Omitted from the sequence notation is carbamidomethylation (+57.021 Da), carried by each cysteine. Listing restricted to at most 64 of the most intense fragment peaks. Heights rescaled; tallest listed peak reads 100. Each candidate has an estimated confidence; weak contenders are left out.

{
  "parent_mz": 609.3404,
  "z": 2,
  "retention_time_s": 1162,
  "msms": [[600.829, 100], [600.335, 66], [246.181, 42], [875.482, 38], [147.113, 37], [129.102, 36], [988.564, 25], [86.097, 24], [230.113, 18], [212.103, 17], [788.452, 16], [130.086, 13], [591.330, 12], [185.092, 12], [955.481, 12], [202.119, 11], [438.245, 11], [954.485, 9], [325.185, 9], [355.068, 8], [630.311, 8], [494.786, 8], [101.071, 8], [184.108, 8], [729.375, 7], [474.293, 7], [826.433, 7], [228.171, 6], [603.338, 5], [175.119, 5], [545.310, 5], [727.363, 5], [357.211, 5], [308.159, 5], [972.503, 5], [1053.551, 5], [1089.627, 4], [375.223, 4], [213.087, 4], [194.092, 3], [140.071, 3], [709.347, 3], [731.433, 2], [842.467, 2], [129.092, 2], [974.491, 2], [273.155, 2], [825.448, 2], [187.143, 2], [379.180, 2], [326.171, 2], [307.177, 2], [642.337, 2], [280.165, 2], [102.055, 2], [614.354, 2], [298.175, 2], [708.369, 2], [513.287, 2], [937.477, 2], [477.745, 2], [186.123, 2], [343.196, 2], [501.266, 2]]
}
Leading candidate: QTISGKEVEVK
Certainty: 99%
Modified residues: none; Formula: C52H92N14O19; Explained intensity: 85%; Cleavages seen: 10 of 10; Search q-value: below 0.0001; Protein: RRM domain-containing protein (100120768, A0A7M7LRB5); Protein's organism: Nasonia vitripennis; Order not shown by the fragments: none
Fragment assignments: y1 (147.113) | y2 (246.181) | y3 (375.223) | y4 (474.293) | y5 (603.338) | y6 (731.433) | y7 (788.452) | y8 (875.482) | y8^2 (438.245) | y9 (988.564) | y9^2 (494.786) | y10^2 (545.310) | b2 (230.113) | b3 (343.196) | b9 (972.503) | y1-H2O (129.102) | y1-NH3 (130.086) | y2-H2O (228.171) | y3-H2O (357.211) | b2-H2O (212.103) | b2-NH3 (213.087) | b3-H2O (325.185) | b3-NH3 (326.171) | b7-NH3 (727.363) | b8-H2O (825.448) | b8-NH3 (826.433) | b9-H2O (954.485) | b9-NH3 (955.481) | b9-H2O^2 (477.745) | b10-H2O (1053.551) | a1 (101.071) | a2 (202.119) | prec-H2O^2 (600.335) | prec-NH3^2 (600.829) | internal GK (186.123) | internal SGK (273.155) | immonium L/I (86.097) | immonium E (102.055)

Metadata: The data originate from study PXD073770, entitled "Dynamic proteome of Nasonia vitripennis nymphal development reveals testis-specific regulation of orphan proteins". Organism(s): Nasonia vitripennis. The protein sample was treated with trypsin for digestion. The data come from Q Exactive HF.